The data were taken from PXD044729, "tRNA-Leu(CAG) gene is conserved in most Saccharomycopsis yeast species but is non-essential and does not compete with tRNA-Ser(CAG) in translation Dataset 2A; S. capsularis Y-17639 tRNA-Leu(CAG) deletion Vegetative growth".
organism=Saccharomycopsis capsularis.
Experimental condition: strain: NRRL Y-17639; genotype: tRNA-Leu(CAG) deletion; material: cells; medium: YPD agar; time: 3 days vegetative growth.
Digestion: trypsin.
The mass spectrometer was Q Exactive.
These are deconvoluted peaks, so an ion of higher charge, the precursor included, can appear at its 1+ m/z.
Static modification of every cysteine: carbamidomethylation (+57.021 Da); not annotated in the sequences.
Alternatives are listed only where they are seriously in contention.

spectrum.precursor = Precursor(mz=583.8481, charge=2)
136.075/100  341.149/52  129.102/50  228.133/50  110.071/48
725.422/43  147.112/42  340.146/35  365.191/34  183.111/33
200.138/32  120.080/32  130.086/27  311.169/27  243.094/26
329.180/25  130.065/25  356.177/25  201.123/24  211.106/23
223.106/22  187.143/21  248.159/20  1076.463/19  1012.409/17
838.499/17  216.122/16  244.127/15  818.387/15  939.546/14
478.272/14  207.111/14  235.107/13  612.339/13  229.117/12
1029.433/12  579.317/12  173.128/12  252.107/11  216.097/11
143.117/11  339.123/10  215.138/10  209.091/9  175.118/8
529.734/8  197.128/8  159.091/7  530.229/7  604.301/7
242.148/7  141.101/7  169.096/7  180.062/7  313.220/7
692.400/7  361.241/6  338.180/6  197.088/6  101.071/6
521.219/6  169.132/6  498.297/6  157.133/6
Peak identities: 129.102 y1-H2O+ | 228.133 b2+ | 110.071 imm H | 725.422 y6+ | 147.112 y1+ | 365.191 int(LNH) | 200.138 a2+ | 130.086 y1-NH3+ | 311.169 b3-H2O+ | 329.180 b3+ | 211.106 b2-NH3+ | 248.159 y2+ | 838.499 y7+ | 939.546 y8+ | 478.272 int(ILNH) | 612.339 y5+ | 361.241 y3+ | 498.297 y4+
Candidate: LNTILNHITK (99%)
Modified residues: none | Formula: C52H91N15O15 | Monoisotopic mass: 1165.6819 Da | Precursor error: -0.2 ppm | Matched intensity: 40% | Backbone bonds with an ion: 8 of 9 | From protein: Protein transporter (DASC09_045680, A0AAV5QSX2) | Protein positions: 127-136 | Order taken from the database: L1-N2